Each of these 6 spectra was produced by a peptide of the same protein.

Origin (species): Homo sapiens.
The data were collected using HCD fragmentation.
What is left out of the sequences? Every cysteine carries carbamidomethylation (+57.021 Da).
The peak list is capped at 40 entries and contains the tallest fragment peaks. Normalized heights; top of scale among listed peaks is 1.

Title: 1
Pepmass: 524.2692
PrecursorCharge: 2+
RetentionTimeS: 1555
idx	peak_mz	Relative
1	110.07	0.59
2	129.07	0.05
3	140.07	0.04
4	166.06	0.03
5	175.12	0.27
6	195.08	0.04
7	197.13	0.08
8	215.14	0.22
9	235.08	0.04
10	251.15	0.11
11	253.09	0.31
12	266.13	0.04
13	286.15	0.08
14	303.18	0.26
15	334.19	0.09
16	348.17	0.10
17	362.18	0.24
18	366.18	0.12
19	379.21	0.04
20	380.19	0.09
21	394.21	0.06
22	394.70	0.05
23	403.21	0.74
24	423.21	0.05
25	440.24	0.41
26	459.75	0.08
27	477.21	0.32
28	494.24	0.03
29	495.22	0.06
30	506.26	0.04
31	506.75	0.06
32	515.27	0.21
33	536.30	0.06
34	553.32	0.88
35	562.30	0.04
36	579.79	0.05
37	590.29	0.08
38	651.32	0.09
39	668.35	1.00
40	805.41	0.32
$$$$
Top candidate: EIHDLHQR (0.99)
Peak assignments:
* 175.12 = y1 +R
* 303.18 = y2 +Q
* 440.24 = y3 +H
* 553.32 = y4 +L
* 668.35 = y5 +D
* 805.41 = y6 +H
* 403.21 = y6++
* 459.75 = y7++ +I
* 380.19 = b3 +EIH
* 495.22 = b4 +D
* 286.15 = y2-NH3
* 423.21 = y3-NH3
* 536.30 = y4-NH3
* 651.32 = y5-NH3
* 394.70 = y6-NH3++
* 362.18 = b3-H2O
* 477.21 = b4-H2O
* 590.29 = b5-H2O
* 215.14 = a2
* 515.27 = p-H2O++
* 251.15 = internal-IH
* 253.09 = internal-HD
* 266.13 = internal-HQ
* 366.18 = internal-IHD
* 379.21 = internal-LHQ
* 494.24 = internal-DLHQ
* 110.07 = imm(H)

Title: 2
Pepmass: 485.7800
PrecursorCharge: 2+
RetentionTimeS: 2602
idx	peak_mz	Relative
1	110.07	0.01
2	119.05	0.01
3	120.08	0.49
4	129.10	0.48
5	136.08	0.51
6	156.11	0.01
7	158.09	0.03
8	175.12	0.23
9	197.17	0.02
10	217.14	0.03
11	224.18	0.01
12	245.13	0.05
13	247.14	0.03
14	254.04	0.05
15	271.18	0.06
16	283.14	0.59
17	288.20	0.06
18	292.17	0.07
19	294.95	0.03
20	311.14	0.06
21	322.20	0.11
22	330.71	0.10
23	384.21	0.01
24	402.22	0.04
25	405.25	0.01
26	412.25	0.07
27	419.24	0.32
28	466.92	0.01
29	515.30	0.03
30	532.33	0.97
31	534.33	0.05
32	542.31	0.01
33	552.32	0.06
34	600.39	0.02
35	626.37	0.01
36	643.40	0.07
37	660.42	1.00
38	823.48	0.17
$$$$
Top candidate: FYKLMLR (0.99)
Peak assignments:
* 175.12 = y1 +R
* 288.20 = y2 +L
* 419.24 = y3 +M
* 532.33 = y4 +L
* 660.42 = y5 +K
* 330.71 = y5++
* 823.48 = y6 +Y
* 412.25 = y6++
* 311.14 = b2 +FY
* 552.32 = b4 +KL
* 158.09 = y1-NH3
* 271.18 = y2-NH3
* 402.22 = y3-NH3
* 515.30 = y4-NH3
* 643.40 = y5-NH3
* 322.20 = y5-NH3++
* 283.14 = a2
* 217.14 = internal-LM-CO
* 245.13 = internal-LM
* 292.17 = internal-YK
* 405.25 = internal-YKL
* 120.08 = imm(F)
* 136.08 = imm(Y)

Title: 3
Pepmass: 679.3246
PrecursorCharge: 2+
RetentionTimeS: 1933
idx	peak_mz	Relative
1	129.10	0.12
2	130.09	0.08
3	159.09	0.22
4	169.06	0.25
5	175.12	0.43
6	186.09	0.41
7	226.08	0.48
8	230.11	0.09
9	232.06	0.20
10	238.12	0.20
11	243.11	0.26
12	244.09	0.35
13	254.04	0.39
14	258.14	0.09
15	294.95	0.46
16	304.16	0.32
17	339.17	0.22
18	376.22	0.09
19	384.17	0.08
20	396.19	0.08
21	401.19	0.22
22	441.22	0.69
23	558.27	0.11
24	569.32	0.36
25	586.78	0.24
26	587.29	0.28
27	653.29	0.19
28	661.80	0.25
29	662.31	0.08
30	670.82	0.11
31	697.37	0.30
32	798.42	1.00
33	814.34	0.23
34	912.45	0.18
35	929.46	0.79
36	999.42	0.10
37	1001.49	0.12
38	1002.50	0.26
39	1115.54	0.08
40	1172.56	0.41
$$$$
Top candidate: GQGWMTQKHER (0.99)
Peak assignments:
* 175.12 = y1 +R
* 304.16 = y2 +E
* 441.22 = y3 +H
* 569.32 = y4 +K
* 697.37 = y5 +Q
* 798.42 = y6 +T
* 929.46 = y7 +M
* 1115.54 = y8 +W
* 558.27 = y8++
* 1172.56 = y9 +G
* 586.78 = y9++
* 186.09 = b2 +GQ
* 243.11 = b3 +G
* 169.06 = b2-NH3
* 226.08 = b3-NH3
* 670.82 = p-NH3++
* 230.11 = internal-TQ
* 159.09 = imm(W)
* 587.29 = y9++ iso1

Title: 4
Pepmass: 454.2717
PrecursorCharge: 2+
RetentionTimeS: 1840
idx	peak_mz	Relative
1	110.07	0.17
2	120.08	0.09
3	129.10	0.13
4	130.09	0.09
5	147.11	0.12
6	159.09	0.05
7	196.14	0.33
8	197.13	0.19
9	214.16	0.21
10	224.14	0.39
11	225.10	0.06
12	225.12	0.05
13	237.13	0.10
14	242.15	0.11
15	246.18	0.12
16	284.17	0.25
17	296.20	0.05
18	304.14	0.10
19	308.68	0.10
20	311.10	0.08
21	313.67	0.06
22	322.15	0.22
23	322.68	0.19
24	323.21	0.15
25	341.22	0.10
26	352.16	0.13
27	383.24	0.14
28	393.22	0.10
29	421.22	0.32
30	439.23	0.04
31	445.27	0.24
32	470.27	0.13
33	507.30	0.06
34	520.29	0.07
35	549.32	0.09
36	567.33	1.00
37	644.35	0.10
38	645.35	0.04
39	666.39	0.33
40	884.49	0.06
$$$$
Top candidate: QLVPSHVK (0.99)
Peak assignments:
* 147.11 = y1 +K
* 246.18 = y2 +V
* 383.24 = y3 +H
* 470.27 = y4 +S
* 567.33 = y5 +P
* 284.17 = y5++
* 666.39 = y6 +V
* 242.15 = b2 +QL
* 341.22 = b3 +V
* 129.10 = y1-H2O
* 130.09 = y1-NH3
* 549.32 = y5-H2O
* 224.14 = b2-H2O
* 225.12 = b2-NH3
* 323.21 = b3-H2O
* 507.30 = b5-H2O
* 644.35 = b6-H2O
* 322.68 = b6-H2O++
* 214.16 = a2
* 445.27 = p-H2O++
* 197.13 = internal-VP
* 237.13 = internal-HV
* 304.14 = internal-PSH-H2O
* 322.15 = internal-PSH
* 421.22 = internal-VPSH
* 110.07 = imm(H)

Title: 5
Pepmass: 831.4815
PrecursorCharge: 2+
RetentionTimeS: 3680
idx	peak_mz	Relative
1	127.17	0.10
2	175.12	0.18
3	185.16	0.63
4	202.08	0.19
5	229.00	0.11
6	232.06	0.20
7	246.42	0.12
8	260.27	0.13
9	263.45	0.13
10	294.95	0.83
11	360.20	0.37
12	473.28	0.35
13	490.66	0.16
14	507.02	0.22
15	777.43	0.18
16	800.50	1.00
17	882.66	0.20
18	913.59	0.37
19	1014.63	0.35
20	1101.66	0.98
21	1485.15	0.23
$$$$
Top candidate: VLSNFSTLTLLLGQR (0.99)
Peak assignments:
* 175.12 = y1 +R
* 360.20 = y3 +GQ
* 473.28 = y4 +L
* 800.50 = y7 +TLL
* 913.59 = y8 +L
* 1014.63 = y9 +T
* 1101.66 = y10 +S
* 185.16 = a2
* 202.08 = internal-SN

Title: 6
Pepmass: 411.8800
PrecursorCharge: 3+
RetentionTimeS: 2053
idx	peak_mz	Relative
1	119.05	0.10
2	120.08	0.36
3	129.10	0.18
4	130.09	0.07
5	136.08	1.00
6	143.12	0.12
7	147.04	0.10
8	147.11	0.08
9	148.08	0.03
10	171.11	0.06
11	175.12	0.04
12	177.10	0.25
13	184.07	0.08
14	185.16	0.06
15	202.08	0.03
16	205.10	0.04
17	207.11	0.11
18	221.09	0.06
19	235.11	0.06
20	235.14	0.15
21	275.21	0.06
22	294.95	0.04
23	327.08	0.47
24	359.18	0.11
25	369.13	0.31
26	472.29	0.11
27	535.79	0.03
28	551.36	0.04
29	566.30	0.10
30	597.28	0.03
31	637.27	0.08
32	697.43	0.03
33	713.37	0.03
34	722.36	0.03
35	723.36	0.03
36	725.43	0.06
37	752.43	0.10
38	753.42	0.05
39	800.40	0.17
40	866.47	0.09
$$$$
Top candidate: YGFNSNYLKK (0.99)
Peak assignments:
* 147.11 = y1 +K
* 275.21 = y2 +K
* 551.36 = y4 +YL
* 752.43 = y6 +SN
* 866.47 = y7 +N
* 535.79 = y9++ +GF
* 221.09 = b2 +YG
* 129.10 = y1-H2O
* 130.09 = y1-NH3
* 120.08 = imm(F)
* 136.08 = imm(Y)

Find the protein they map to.
Epoxide hydrolase 1 (EPHX1, P07099).

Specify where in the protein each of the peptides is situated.
EIHDLHQR (59-66), YGFNSNYLKK (83-92), FYKLMLR (208-214), QLVPSHVK (237-244), VLSNFSTLTLLLGQR (253-267), GQGWMTQKHER (379-389).

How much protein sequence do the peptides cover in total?
A total of 59 of 455 residues (13%).